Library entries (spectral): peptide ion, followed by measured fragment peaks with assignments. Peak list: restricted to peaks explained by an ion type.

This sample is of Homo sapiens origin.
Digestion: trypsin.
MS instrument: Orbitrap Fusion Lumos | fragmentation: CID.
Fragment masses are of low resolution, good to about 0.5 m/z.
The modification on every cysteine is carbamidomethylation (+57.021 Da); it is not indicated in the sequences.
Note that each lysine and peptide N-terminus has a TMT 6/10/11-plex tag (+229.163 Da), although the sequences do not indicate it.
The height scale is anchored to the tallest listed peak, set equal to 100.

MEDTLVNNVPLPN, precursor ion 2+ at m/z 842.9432
440.27	35	y4
441.14	1	y4 isotope
539.37	3	y5
767.45	5	y7
768.42	1	y7 isotope
819.51	3	b5
834.00	3	p-H2O++
918.55	7	b6
919.43	2	b6 isotope
1032.60	1	b7
1146.65	3	b8
1228.75	3	b9-NH3
1245.77	100	b9
1455.86	23	b11
1456.72	2	b11 isotope
Match probability: 0.99

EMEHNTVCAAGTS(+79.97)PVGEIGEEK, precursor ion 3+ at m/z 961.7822
376.35	11	y1
505.38	15	y2
615.87	23	b8++
619.30	15	b3
628.37	18	y10-H3PO4++
651.43	34	b9++
686.79	42	b10++
691.50	87	y4
715.38	40	b11++
778.40	10	y14-H3PO4++
800.51	39	b13-H3PO4++
804.55	47	y5
827.54	16	y14++
907.56	17	y15++
929.13	61	p-H3PO4+++
933.55	22	y6
947.46	42	b15++
990.60	100	y7
1040.45	49	b17++
1048.04	13	b18-H3PO4++
1070.58	29	b7
1097.09	51	b18++
1186.76	75	y9
1190.28	21	b20++
1255.75	8	y10-H3PO4
1301.66	30	b9
1353.74	20	y10
1372.70	30	b10
1429.68	16	b11
1511.81	18	y12
1530.80	11	b12
1599.75	17	b13-H3PO4
Match probability: 0.99

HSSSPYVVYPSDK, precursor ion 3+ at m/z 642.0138
338.26	17	y4++
376.23	6	y1
377.27	2	y1 isotope
419.77	16	y5++
444.81	3	b6++
469.26	2	y6++
494.33	25	b7++
543.91	76	b8++
578.36	6	y3
611.42	11	b4-NH3
625.44	100	b9++
657.37	2	y4-H2O
674.20	5	b10++
675.44	85	y4
676.43	6	y4 isotope
838.48	16	y5
839.48	2	y5 isotope
937.55	4	y6
987.59	3	b7
1086.70	10	b8
1087.63	1	b8 isotope
1249.73	8	b9
1250.68	1	b9 isotope
Match probability: 0.99

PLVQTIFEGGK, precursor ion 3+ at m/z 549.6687
310.34	5	y4++
334.16	12	b4++
374.80	6	y5-H2O++
383.80	35	y5++
432.39	54	b6-H2O++
433.37	51	y2
434.32	3	y2 isotope
441.39	56	b6++
472.37	3	y3-H2O
490.42	100	y3
491.32	11	y3 isotope
505.84	3	b7-H2O++
514.92	72	b7++
539.45	6	b3
570.45	7	b8-H2O++
579.48	65	b8++
598.90	3	b9-H2O++
601.41	3	y4-H2O
608.02	55	b9++
619.45	31	y4
620.43	3	y4 isotope
636.53	24	b10++
667.43	6	b4
748.45	2	y5-H2O
750.53	6	b5-H2O
766.50	30	y5
767.40	4	y5 isotope
768.52	12	b5
769.45	1	b5 isotope
881.68	65	b6
882.61	8	b6 isotope
1028.70	6	b7
Match probability: 0.99

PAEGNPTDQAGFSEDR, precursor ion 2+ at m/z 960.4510
290.15	4	y2
398.27	10	b2
499.41	4	a3
506.17	5	y4
527.33	19	b3
584.43	5	b4
653.47	6	y5
670.43	8	a5
698.45	36	b5
699.39	5	b5 isotope
710.39	8	y6
781.42	7	y7
891.40	8	y8-H2O
892.48	21	y8-NH3
896.55	6	b7
909.50	88	y8
910.60	3	y8 isotope
951.63	18	p-H2O++
993.54	3	b8-H2O
994.49	3	b8-NH3
1011.57	100	b8
1012.54	6	b8 isotope
1024.48	5	y9
1139.65	11	b9
1204.56	3	y11-H2O
1210.60	10	b10
1211.52	3	b10 isotope
1222.62	35	y11
1223.51	3	y11 isotope
1267.61	6	b11
1319.56	3	y12-NH3
1336.67	5	y12
1393.64	33	y13
1394.66	3	y13 isotope
1414.73	10	b12
1504.66	4	y14-H2O
1522.73	8	y14
1593.72	4	y15
1630.81	9	b14
1745.80	33	b15
1746.87	4	b15 isotope
Match probability: 0.99